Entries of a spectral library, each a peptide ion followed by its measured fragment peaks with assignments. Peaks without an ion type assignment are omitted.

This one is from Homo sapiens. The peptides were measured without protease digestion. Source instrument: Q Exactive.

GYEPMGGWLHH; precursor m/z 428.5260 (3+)
1) peak 104.053 / 198 = immonium M
2) peak 110.072 / 365 = immonium H
3) peak 136.076 / 955 = immonium Y
4) peak 156.077 / 364 = y1
5) peak 159.092 / 89 = immonium W
6) peak 193.098 / 999 = a2
7) peak 221.092 / 181 = b2
8) peak 275.126 / 285 = y2-18
9) peak 293.137 / 118 = y2
10) peak 301.130 / 46 = GGW internal
11) peak 406.220 / 77 = y3
12) peak 649.322 / 60 = y5
13) peak 706.343 / 298 = y6
14) peak 837.385 / 190 = y7
Confidence: 99%

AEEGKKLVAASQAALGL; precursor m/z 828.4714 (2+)
1) peak 143.082 / 337 = AA internal
2) peak 171.113 / 297 = y2-18
3) peak 173.092 / 729 = a2
4) peak 189.124 / 289 = y2
5) peak 201.087 / 999 = b2
6) peak 216.098 / 589 = SQ internal
7) peak 242.150 / 182 = VAA internal
8) peak 287.136 / 414 = ASQ internal
9) peak 302.208 / 190 = y3
10) peak 330.130 / 182 = b3
11) peak 358.173 / 429 = AASQ internal
12) peak 643.346 / 306 = b6
13) peak 738.420 / 193 = b7-18
14) peak 756.428 / 357 = b7
15) peak 855.497 / 744 = b8
16) peak 926.536 / 635 = b9
17) peak 997.572 / 694 = b10
18) peak 1084.613 / 334 = b11
19) peak 1194.637 / 258 = b12-18
20) peak 1212.668 / 508 = b12
21) peak 1283.700 / 702 = b13
22) peak 1326.742 / 234 = a14
23) peak 1354.739 / 624 = b14
Confidence: 99%